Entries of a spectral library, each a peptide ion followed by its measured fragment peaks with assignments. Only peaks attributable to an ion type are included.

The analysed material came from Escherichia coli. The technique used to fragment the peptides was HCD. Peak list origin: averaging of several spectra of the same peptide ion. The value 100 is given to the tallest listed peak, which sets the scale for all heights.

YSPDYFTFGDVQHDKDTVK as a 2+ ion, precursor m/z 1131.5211
213.087 | 67 = int PD
223.108 | 18 = a2
246.181 | 11 = y2
251.103 | 22 = b2
300.118 | 14 = int SPD
347.229 | 31 = y3
348.156 | 18 = b3
376.150 | 67 = int PDY
435.187 | 10 = a4
462.256 | 21 = y4
463.183 | 23 = b4
523.219 | 21 = int PDYF
590.351 | 34 = y5
598.252 | 14 = a5
626.246 | 17 = b5
705.381 | 24 = y6
755.305 | 13 = b6-H2O
773.315 | 15 = b6
818.901 | 12 = y14 2+
842.437 | 36 = y7
900.429 | 38 = y15 2+
953.472 | 11 = y8-NH3
970.495 | 17 = y8
997.467 | 21 = y17-H2O 2+
1006.473 | 100 = y17 2+
1049.983 | 19 = y18 2+
1069.565 | 43 = y9
1122.520 | 21 = parent-H2O 2+
1184.588 | 15 = y10
1241.613 | 73 = y11
1388.678 | 51 = y12
1489.728 | 65 = y13
1636.797 | 36 = y14
Match probability: 99%

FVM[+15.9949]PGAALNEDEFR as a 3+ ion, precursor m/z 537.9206
175.119 | 4 = y1
219.149 | 68 = a2
226.118 | 22 = y3 2+
247.144 | 82 = b2
297.155 | 20 = int PGAA
322.187 | 15 = y2
410.240 | 7 = int PGAAL
451.229 | 11 = y3
484.251 | 4 = b5-CH4SO
566.256 | 8 = y4
609.791 | 33 = y11 2+
695.300 | 8 = y5
809.341 | 29 = y6
922.426 | 27 = y7
993.462 | 29 = y8
1064.500 | 14 = y9
1121.521 | 28 = y10
1218.574 | 100 = y11
Match probability: 99%

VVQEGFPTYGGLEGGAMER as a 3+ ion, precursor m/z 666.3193
171.113 | 10 = int GL
171.149 | 20 = a2
175.119 | 14 = y1
181.097 | 5 = int PT-H2O
199.108 | 6 = int PT
199.144 | 13 = b2
243.134 | 5 = int LE
258.108 | 7 = int QE
278.114 | 6 = int YGG
304.162 | 9 = y2
327.203 | 8 = b3
334.140 | 4 = int EGF
435.202 | 13 = y3
462.198 | 5 = int QEGF
476.215 | 4 = int PTYGG
506.240 | 6 = y4
513.266 | 5 = b5
563.260 | 21 = y5
620.282 | 100 = y6
632.343 | 7 = a6
660.334 | 23 = b6
669.311 | 11 = y13 2+
731.317 | 10 = y7-H2O
749.324 | 73 = y7
840.425 | 6 = b8-H2O
858.436 | 5 = b8
862.407 | 8 = y8
919.429 | 18 = y9
976.451 | 36 = y10
1135.541 | 9 = b11
1139.513 | 13 = y11
1337.617 | 5 = y13
Match probability: 99%

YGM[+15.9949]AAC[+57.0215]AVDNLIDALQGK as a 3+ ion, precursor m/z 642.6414
101.071 | 13 = Imm-Q
129.102 | 42 = y1-H2O
130.086 | 13 = y1-NH3
136.076 | 47 = Imm-Y
143.118 | 13 = int AV-CO
147.113 | 26 = y1
157.133 | 10 = int AL-CO
171.112 | 15 = int AV
185.128 | 10 = int AL
199.180 | 22 = int LI-CO
201.123 | 17 = int ID-CO
204.134 | 32 = y2
227.175 | 10 = int LI
229.118 | 13 = int ID
230.077 | 26 = int DN
242.149 | 13 = int LQ
314.180 | 11 = y3-H2O
315.165 | 26 = y3-NH3
332.193 | 32 = y3
343.160 | 10 = int DNL
368.126 | 12 = b3
445.276 | 21 = y4
510.201 | 17 = b5
516.313 | 38 = y5
631.341 | 100 = y6
670.228 | 19 = b6
677.264 | 19 = b7-CH4SO
741.269 | 28 = b7
744.424 | 90 = y7
840.335 | 12 = b8
1069.396 | 9 = b10
Match probability: 99%

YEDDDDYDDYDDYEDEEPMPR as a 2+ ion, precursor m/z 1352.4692
203.066 | 7 = int DD-CO
231.061 | 15 = int DD
255.145 | 32 = y2-NH3
265.118 | 36 = a2
272.172 | 36 = y2
293.113 | 23 = b2
346.087 | 17 = int DDD
408.140 | 11 = b3
461.114 | 16 = int DDDD
483.238 | 6 = y4-NH3
500.265 | 100 = y4
611.296 | 6 = y5-H2O
620.182 | 6 = b5-H2O
629.307 | 25 = y5
638.193 | 8 = b5
735.211 | 11 = b6-H2O
740.338 | 6 = y6-H2O
753.222 | 11 = b6
758.350 | 35 = y6
873.377 | 25 = y7
1002.416 | 23 = y8
1165.483 | 34 = y9
1280.510 | 26 = y10
1395.533 | 34 = y11
1558.597 | 28 = y12
1673.626 | 24 = y13
1788.656 | 32 = y14
1951.712 | 13 = y15
2066.737 | 8 = y16
Match probability: 99%